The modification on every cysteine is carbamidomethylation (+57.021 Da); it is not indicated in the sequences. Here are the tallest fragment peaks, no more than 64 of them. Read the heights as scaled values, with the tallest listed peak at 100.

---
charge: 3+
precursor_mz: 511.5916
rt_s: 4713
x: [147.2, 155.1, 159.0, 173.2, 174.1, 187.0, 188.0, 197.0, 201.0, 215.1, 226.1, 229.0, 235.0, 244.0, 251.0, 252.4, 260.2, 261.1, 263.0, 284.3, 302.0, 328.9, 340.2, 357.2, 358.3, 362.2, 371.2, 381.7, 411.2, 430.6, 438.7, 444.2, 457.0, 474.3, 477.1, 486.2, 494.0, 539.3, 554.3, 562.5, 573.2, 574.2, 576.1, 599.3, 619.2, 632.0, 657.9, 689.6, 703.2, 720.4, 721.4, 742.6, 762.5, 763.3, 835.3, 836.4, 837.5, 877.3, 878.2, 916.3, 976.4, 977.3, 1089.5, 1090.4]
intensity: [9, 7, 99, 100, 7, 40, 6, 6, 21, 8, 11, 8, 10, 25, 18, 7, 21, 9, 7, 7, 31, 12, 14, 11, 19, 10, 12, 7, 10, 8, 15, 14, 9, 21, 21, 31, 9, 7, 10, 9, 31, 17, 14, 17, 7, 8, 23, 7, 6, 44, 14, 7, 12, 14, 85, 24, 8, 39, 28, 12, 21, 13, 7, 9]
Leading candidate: TVQDIVDYIDSHK
Estimated probability: 99%
Modified residues: none; Chemical formula: C67H105N17O24; Mass error: +0.7 ppm; Cleavages seen: 10 of 12; Protein: Acyl carrier protein (acpP, D6GQG4); Residues: 63-75; Organism: Filifactor alocis; Neutral mass: 1531.753 Da; Stretches of unproven order: T1-V2, Q3-D4
Peak assignments:
mz,ion
147.2,y1
173.2,a2
201.0,b2
284.3,y2
371.2,y3
381.7,y6++
444.2,b4
486.2,y4
539.3,b5-H2O
599.3,y5
657.9,y11-H2O++
877.3,y7
878.2,y7 M+1
976.4,y8
977.3,y8 M+1
1089.5,y9

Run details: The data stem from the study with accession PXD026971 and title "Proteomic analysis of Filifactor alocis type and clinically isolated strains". Sample from Filifactor alocis. Experimental condition: material: cells; medium: fastidious anaerobe agar; time: 3 days; extract: tryptic digest (PreOmics iST). Protease for the digest: trypsin. MS2 spectra: HCD, acquired on Orbitrap Fusion. Fragment m/z values are accurate only to about 0.5.